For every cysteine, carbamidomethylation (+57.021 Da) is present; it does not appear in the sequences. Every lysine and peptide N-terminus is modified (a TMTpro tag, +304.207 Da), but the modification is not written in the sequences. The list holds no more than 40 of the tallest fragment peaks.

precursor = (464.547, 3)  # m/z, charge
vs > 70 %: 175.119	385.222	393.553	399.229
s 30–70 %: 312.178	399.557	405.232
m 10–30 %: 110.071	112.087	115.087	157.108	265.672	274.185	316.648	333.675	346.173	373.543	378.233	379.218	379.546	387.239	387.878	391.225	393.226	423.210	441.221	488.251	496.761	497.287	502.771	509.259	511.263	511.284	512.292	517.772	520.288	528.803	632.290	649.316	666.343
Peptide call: S[Phospho]RS[Phospho]REHR
How sure: 99%
Calculated monoisotopic mass: 1390.6193 Da
Explained intensity: 27%
Protein's organism: Homo sapiens
Precursor neutral mass: 1390.619 Da
Peak labels: [(110.071, "imm. H"), (112.087, "imm. R-NH3"), (157.108, "y1-H2O"), (175.119, "y1"), (265.672, "b2-H3PO4²⁺"), (312.178, "y2"), (333.675, "y5-H3PO4²⁺"), (423.210, "y3-H2O"), (441.221, "y3"), (666.343, "y5-H3PO4")]

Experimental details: The sample was sourced from Homo sapiens. Experimental condition: material: cortical organoids. The digesting enzyme was trypsin. Spectra were recorded on Orbitrap Fusion Lumos using HCD fragmentation.